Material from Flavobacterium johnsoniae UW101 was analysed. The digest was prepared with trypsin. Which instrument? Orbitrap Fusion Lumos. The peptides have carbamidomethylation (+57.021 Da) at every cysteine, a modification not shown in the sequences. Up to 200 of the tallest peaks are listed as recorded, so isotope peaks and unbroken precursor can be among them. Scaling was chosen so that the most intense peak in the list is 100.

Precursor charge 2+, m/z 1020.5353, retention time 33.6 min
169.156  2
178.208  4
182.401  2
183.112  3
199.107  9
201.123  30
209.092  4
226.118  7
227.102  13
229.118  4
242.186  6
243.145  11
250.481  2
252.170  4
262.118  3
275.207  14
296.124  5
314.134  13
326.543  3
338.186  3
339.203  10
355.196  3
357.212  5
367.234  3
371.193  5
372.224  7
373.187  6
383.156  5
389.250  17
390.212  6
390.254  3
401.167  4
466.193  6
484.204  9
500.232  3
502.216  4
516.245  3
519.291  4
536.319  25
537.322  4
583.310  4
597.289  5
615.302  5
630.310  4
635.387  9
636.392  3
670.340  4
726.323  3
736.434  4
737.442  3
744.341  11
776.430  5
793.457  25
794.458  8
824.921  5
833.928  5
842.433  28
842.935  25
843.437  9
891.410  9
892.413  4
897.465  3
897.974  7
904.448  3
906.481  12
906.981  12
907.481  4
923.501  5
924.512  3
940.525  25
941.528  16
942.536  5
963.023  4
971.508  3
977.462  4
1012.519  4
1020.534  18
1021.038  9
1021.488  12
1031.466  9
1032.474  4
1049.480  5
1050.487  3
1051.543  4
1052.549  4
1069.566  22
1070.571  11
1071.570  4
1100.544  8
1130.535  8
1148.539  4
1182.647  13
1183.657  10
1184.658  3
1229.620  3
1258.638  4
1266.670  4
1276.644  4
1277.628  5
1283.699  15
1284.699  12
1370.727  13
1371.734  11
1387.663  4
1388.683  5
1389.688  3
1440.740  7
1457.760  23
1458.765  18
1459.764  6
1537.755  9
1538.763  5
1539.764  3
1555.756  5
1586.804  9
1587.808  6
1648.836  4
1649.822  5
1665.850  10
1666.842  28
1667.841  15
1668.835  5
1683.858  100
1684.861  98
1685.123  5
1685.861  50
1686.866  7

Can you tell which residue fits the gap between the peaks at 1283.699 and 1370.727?
Gap: 87.028 | Match: serine (S) | Residue mass: 87.032

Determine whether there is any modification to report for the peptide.
Modifications to report: none.

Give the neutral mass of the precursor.
2039.056 Da, which is the difference m/z − 1.00728 multiplied by 2.

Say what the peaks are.
1683.858: y15
1684.861: y15 iso1
1685.861: y15 iso2
201.123: a2
842.433: y15^2+
1666.842: y15-NH3
536.319: y4
940.525: y8
842.935: y15^2+ iso1
793.457: y7
1457.760: y13
1069.566: y9
1020.534: precursor^2+
1458.765: y13 iso1
389.250: y3
941.528: y8 iso1
1283.699: y11
1667.841: y15-NH3 iso1
275.207: y2
1370.727: y12
314.134: internal-PES
227.102: internal-PE
1182.647: y10
1284.699: y11 iso1
906.481: y16^2+
906.981: y16^2+ iso1
243.145: internal-NK
1070.571: y9 iso1
1371.734: y12 iso1
1665.850: y15-H2O
339.203: b3-H2O
1183.657: y10 iso1
635.387: y5
1021.038: precursor^2+ iso1
843.437: y15^2+ iso2
1586.804: y14
199.107: internal-PE-CO
1100.544: b10
794.458: y7 iso1
1686.866: y15 iso3
372.224: y3-NH3
897.974: y16-NH3^2+
1440.740: y13-NH3
242.186: internal-LK
1459.764: y13 iso2
1587.808: y14 iso1
390.212: internal-FNK
615.302: b11-H2O^2+
357.212: b3
942.536: y8 iso2
923.501: y8-NH3
776.430: y7-NH3
1668.835: y15-NH3 iso2
296.124: internal-PES-H2O
1387.663: b13-H2O
907.481: y16^2+ iso2
537.322: y4 iso1
519.291: y4-NH3
502.216: internal-PESST
736.434: y6
229.118: b2
1071.570: y9 iso2
583.310: b5
401.167: internal-PESS
1052.549: y9-NH3
209.092: internal-PE-H2O
963.023: y17^2+
1266.670: y11-NH3
670.340: b6
924.512: y8-NH3 iso1
262.118: internal-FN
1184.658: y10 iso2
355.196: internal-KPE
971.508: b9
636.392: y5 iso1
390.254: y3 iso1
737.442: y6 iso1

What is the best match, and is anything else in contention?
DLKPESSTLEFGTVFNKK (confidence 99%)

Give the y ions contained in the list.
y2, y3, y4, y5, y6, y7, y8, y9, y10, y11, y12, y13, y14, y15, y16 and y17.

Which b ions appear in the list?
b2, b3, b5, b6, b9 and b10.